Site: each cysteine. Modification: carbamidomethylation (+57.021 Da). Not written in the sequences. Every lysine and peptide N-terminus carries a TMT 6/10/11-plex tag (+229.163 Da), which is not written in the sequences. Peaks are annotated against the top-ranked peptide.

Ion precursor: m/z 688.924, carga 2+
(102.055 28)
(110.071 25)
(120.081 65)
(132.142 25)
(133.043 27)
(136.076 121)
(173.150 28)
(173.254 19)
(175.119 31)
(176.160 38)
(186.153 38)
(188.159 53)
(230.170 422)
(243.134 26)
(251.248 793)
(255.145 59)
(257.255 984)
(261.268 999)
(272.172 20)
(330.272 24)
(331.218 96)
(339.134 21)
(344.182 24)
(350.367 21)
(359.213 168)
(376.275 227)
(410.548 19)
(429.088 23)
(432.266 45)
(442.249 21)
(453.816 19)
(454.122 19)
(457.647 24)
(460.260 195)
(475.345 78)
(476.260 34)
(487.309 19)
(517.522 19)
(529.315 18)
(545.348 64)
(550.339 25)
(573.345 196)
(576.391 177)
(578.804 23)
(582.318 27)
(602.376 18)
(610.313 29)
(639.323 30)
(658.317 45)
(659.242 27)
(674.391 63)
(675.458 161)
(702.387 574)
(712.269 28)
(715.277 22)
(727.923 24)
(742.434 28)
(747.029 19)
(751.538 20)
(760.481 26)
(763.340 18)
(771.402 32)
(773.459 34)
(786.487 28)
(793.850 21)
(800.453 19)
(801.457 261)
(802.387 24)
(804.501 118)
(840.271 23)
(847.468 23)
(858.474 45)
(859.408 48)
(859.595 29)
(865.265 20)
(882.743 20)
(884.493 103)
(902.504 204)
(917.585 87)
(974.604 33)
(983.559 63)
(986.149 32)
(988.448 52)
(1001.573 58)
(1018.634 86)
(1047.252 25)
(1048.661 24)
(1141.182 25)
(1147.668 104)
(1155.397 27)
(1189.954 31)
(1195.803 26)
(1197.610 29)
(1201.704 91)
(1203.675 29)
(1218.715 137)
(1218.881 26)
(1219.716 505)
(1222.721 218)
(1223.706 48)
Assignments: 376.275 y1 +K | 475.345 y2 +V | 576.391 y3 +T | 675.458 y4 +V | 804.501 y5 +E | 917.585 y6 +L | 1018.634 y7 +T | 359.213 b1 +E | 460.260 b2 +T | 573.345 b3 +L | 702.387 b4 +E | 801.457 b5 +V | 902.504 b6 +T | 1001.573 b7 +V | 786.487 y5-H2O | 442.249 b2-H2O | 884.493 b6-H2O | 983.559 b7-H2O | 331.218 a1 | 432.266 a2 | 545.348 a3 | 674.391 a4 | 773.459 a5 | 344.182 int. TLE | 102.055 immonium E | 230.170 whole tag
Sequence: ETLEVTVK
Match confidence: secure
Modifications: only the fixed ones | Molecular formula: C56[13C]8H111N11[15N]2O19 | Calculated mass: 1375.8328 Da | Matched intensity: 38% | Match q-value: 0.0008 | Protein: Glucosidase 2 subunit beta (MGAL_10B008376, A0A8B6BHJ8) | Position in protein: 176-183 | Stretches of unproven order: none
Likely interfering peptide: RCELCEEGYYGFPR, 3+, precursor 688.99. Ions: 175.119 y1 | 272.172 y2 | 476.260 y4 | 639.323 y5 | 802.387 y6 | 859.408 y7 | 988.448 y8

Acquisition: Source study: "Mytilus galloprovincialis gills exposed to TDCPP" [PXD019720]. This one is from Mytilus galloprovincialis. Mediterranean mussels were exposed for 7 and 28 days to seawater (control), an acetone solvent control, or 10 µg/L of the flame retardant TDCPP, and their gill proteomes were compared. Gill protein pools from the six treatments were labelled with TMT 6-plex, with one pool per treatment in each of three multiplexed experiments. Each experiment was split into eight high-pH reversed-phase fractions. Conditions of this sample: run type: fraction series; material: gills; mixed conditions: control, solvent control (acetone) and TDCPP 10 µg/L at 7 and 28 days; extract: high pH reversed-phase peptide fraction; fraction: fraction 3. Digestion: trypsin. The mass spectrometer used for acquisition was LTQ Orbitrap Elite.